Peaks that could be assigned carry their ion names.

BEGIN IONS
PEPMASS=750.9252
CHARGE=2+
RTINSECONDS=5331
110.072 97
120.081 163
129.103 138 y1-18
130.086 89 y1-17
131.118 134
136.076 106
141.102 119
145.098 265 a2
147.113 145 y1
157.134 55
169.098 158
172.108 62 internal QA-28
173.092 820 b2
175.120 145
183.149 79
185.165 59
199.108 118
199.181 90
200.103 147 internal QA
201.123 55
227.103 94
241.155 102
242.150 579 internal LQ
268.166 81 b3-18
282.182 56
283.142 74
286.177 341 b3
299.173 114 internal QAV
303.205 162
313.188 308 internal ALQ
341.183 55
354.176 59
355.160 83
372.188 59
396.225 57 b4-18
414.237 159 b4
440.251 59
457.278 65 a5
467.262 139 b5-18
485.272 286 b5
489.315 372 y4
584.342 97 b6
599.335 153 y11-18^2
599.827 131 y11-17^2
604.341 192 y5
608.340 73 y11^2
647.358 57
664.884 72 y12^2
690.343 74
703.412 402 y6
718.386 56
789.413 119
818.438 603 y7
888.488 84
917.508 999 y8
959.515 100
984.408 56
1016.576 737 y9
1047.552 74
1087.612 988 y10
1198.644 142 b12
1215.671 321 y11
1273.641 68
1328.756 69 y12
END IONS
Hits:
#1 TALQAVVDVDSVRK	99%
Modifications: none; Formula: C64H113N19O22; Measured neutral mass: 1499.836 Da

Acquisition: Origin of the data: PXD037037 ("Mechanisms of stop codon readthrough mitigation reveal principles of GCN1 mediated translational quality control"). The study's record names Caenorhabditis elegans and Homo sapiens. Digestion protease: trypsin. Spectra were acquired by HCD fragmentation; the instrument was Q Exactive HF.